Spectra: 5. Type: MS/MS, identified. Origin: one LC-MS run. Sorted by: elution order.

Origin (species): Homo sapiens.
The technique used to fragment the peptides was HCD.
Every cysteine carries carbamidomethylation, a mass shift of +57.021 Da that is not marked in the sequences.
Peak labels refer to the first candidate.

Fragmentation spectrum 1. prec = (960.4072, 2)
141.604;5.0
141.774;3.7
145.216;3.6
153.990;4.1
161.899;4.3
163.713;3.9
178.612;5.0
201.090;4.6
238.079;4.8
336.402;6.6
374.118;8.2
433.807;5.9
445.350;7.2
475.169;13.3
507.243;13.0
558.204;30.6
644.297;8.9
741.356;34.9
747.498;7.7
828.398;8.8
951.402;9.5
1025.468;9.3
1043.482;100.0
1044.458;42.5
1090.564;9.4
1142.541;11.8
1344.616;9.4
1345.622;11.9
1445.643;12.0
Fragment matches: 374.12 = b3 | 475.17 = b4 | 507.24 = y5 | 558.20 = b5-H2O | 644.30 = y6 | 741.36 = y7 | 828.40 = y8 | 951.40 = precursor-H2O++ | 1025.47 = y11-H2O | 1043.48 = y11 | 1142.54 = y12 | 1344.62 = y14 | 1345.62 = y14 isotope | 1445.64 = y15
Proposed peptide: [Acetyl]-SEDTTDSVGSASPHGSSEK
Confidence in the match: 99%
Mass error: -1.5 ppm; Neutral mass: 1918.800 Da

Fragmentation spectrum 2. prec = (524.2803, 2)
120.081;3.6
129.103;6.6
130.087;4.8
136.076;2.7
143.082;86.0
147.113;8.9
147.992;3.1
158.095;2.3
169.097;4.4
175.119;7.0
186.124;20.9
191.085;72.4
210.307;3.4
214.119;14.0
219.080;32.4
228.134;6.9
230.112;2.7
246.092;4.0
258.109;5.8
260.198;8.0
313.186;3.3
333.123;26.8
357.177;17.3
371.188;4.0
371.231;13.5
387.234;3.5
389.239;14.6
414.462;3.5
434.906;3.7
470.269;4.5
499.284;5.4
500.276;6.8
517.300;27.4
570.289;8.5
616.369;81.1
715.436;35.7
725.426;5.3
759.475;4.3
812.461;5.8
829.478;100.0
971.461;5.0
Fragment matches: 129.10 = y1-H2O | 130.09 = y1-NH3 | 147.11 = y1 | 186.12 = int. NV-CO | 191.09 = a2 | 214.12 = int. NV | 219.08 = b2 | 228.13 = int. VQ | 230.11 = int. QE-CO | 246.09 = int. MN | 258.11 = int. QE | 260.20 = y2 | 313.19 = int. NVV | 333.12 = b3 | 357.18 = int. VQE | 371.23 = y3-H2O | 389.24 = y3 | 499.28 = y4-H2O | 500.28 = y4-NH3 | 517.30 = y4 | 616.37 = y5 | 715.44 = y6 | 829.48 = y7
Proposed peptide: SMNVVQEIK
Confidence in the match: 99%
Mass error: +2.9 ppm; Neutral mass: 1046.546 Da

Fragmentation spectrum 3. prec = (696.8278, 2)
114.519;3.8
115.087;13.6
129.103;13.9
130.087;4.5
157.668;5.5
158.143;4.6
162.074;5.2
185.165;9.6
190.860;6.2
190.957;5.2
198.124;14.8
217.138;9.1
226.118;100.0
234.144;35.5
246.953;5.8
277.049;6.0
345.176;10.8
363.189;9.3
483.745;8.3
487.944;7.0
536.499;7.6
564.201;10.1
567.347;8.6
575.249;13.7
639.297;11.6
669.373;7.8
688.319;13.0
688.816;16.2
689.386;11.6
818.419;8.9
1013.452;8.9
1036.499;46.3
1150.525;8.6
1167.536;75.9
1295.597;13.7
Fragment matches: 129.10 = y1-H2O | 130.09 = y1-NH3 | 198.12 = a2 | 226.12 = b2 | 234.14 = y2 | 345.18 = y3-H2O | 363.19 = y3 | 639.30 = y11-H2O++ | 688.32 = precursor-NH3++ | 688.82 = precursor-NH3++ isotope | 689.39 = y6 | 818.42 = y7 | 1013.45 = b9-NH3 | 1036.50 = y9 | 1167.54 = y10 | 1295.60 = y11
Proposed peptide: PQMSMENLVESK
Confidence in the match: 99%
Mass error: -1.0 ppm; Neutral mass: 1391.641 Da

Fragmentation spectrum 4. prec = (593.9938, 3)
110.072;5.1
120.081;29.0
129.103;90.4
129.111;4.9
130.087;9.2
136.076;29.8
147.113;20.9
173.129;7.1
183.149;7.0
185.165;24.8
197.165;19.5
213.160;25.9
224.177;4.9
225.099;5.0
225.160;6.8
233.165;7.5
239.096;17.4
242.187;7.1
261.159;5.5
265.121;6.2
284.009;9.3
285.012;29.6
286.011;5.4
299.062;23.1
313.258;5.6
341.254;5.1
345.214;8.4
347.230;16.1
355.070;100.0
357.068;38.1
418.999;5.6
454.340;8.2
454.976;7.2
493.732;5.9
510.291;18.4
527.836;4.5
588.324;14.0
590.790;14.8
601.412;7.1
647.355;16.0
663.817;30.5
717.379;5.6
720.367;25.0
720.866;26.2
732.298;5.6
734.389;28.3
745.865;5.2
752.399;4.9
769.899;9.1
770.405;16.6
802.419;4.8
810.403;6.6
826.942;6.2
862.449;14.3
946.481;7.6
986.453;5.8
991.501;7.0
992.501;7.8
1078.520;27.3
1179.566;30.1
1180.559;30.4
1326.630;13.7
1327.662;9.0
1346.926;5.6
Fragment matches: 110.07 = imm. H | 120.08 = imm. F | 129.10 = y1-H2O | 130.09 = y1-NH3 | 136.08 = imm. Y | 147.11 = y1 | 224.18 = b2-H2O | 225.16 = b2-NH3 | 242.19 = b2 | 313.26 = a3 | 341.25 = b3 | 347.23 = y3 | 454.34 = b4 | 510.29 = y4 | 588.32 = precursor-NH3+++ | 601.41 = b5 | 647.36 = y5 | 663.82 = y11++ | 717.38 = b12++ | 720.37 = y12++ | 720.87 = y12++ isotope | 734.39 = y6 | 769.90 = y13++ | 770.41 = y13++ isotope | 862.45 = y7 | 991.50 = y8 | 992.50 = y8 isotope | 1078.52 = y9 | 1179.57 = y10 | 1180.56 = y10 isotope | 1326.63 = y11
Proposed peptide: KLVLFTSEQSHYSIK
Confidence in the match: 99%
Mass error: +1.6 ppm; Neutral mass: 1778.960 Da

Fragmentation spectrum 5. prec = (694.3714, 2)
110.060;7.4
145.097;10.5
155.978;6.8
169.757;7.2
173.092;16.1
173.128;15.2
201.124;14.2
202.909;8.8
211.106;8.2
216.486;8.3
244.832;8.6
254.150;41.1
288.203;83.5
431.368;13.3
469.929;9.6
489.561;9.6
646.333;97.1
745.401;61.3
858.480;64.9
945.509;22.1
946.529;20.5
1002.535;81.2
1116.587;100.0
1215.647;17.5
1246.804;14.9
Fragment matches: 145.10 = a2 | 173.09 = b2 | 173.13 = int. TV-CO | 201.12 = int. TV | 254.15 = b3-H2O | 288.20 = y2 | 646.33 = y5 | 745.40 = y6 | 858.48 = y7 | 945.51 = y8 | 1002.54 = y9 | 1116.59 = y10 | 1215.65 = y11
Proposed peptide: ATVNGSLVGWDLR
Confidence in the match: 99%
Mass error: +1.9 ppm; Neutral mass: 1386.728 Da